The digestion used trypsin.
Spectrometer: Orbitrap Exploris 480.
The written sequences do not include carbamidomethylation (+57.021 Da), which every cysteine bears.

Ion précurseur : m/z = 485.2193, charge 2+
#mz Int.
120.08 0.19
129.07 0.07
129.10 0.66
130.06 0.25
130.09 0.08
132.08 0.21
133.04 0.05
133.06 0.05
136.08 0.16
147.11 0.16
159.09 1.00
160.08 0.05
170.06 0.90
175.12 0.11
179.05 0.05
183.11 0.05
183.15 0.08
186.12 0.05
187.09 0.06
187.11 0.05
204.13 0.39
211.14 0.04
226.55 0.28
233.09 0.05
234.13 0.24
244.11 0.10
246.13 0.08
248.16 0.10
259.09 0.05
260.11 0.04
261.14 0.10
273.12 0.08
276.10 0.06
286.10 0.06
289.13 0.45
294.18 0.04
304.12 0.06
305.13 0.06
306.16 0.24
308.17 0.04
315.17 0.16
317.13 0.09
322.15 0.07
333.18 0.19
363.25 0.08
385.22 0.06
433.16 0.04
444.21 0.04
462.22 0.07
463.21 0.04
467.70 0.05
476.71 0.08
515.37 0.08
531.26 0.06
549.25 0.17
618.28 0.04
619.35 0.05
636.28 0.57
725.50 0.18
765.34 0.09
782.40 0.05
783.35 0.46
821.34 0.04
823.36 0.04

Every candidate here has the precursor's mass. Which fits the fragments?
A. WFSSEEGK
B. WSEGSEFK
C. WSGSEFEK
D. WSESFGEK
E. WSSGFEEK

A (WFSSEEGK).

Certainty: 99%
Labelled peaks:
* 120.08 = immonium F
* 129.10 = y1-H2O
* 130.09 = y1-NH3
* 147.11 = y1
* 159.09 = immonium W
* 186.12 = y2-H2O
* 187.11 = y2-NH3
* 204.13 = y2
* 259.09 = internal-EE
* 286.10 = internal-SSE-H2O
* 304.12 = internal-SSE
* 306.16 = a2
* 315.17 = y3-H2O
* 333.18 = y3
* 444.21 = y4-H2O
* 462.22 = y4
* 476.71 = parent-NH3 2+
* 549.25 = y5
* 636.28 = y6
* 765.34 = y7-H2O
* 783.35 = y7